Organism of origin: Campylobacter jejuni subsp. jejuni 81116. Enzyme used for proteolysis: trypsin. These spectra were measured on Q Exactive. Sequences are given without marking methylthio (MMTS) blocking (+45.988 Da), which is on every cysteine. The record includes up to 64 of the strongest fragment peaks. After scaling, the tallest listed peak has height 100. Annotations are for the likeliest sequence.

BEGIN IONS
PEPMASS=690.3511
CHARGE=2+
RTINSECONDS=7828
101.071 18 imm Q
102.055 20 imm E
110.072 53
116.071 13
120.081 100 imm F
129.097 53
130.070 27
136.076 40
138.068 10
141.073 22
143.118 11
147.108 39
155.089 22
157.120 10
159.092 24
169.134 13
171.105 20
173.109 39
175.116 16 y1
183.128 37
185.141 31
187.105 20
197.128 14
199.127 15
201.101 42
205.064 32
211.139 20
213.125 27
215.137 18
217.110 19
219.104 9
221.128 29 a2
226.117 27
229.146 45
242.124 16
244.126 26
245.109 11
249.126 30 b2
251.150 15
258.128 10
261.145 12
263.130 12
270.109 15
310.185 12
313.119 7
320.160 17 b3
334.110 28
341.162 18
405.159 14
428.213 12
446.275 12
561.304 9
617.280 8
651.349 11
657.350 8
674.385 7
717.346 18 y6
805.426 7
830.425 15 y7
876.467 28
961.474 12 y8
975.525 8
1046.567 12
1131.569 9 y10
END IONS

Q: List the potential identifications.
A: TFAVMIGEDIQR
Confidence in the match: 99%
Another precursor seems to contribute: M(ox)GEAVAMLDWIK, charge 2, m/z 690.34; its peaks: b2 205.064, y3 446.275, y5 674.385, y8 975.525, y9 1046.567